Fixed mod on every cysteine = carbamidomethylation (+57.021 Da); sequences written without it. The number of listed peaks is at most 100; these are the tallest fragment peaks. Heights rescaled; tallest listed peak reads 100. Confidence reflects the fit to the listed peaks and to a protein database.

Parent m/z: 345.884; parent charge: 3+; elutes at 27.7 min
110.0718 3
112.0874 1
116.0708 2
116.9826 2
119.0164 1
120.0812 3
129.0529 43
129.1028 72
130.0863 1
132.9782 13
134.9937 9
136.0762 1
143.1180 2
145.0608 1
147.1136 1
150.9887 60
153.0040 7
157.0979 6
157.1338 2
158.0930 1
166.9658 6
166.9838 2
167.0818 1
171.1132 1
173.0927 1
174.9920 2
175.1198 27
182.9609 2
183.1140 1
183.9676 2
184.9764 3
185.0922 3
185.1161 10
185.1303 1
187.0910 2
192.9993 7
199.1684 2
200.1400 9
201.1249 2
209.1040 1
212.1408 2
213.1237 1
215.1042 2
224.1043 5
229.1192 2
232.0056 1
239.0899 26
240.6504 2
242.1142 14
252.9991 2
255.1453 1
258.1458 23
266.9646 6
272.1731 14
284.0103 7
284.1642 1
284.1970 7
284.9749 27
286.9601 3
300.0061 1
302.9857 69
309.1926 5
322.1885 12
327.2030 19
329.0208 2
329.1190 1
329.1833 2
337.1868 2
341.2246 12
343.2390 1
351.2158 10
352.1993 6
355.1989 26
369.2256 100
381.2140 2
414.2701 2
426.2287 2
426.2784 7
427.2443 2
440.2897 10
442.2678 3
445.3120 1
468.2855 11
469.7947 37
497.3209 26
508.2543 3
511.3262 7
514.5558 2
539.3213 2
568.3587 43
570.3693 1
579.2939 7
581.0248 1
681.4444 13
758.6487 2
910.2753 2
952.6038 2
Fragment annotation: y1 +R 175.1198, y2 +P 272.1731, y3 +P 369.2256, y3++ 185.1161, y4 +K 497.3209, y5 +A 568.3587, y6 +L 681.4444, y6++ 341.2246, y8++ +GL 426.2784, y9++ +S 469.7947, b2 +PS 185.0922, b3 +G 242.1142, b4 +L 355.1989, b5 +L 468.2855, b6 +A 539.3213, y1-NH3 158.0930, y2-NH3 255.1453, y3-H2O 351.2158, y3-NH3 352.1993, y4-NH3++ 240.6504, b2-H2O 167.0818, b3-H2O 224.1043, b4-H2O 337.1868, a2 157.0979, a4 327.2030, a5 440.2897, a6 511.3262, int(GL-CO) 143.1180, int(SG) 145.0608, int(LA-CO) 157.1338, int(GL) 171.1132, int(LA) 185.1303, int(AK) 200.1400, int(SGL) 258.1458, int(GLL) 284.1970, immonium R-NH3 112.0874
Candidates, best first:
#1 PSGLLAKPPR - very strong, 99%
Chemical formula: C47H82N14O12; Explained intensity: 50%; Cleavages seen: 9 of 9; Organism: Homo sapiens; Neutral mass: 1034.630 Da; Residues the ladder does not order: none

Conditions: The sample material stems from Homo sapiens. These are HCD spectra.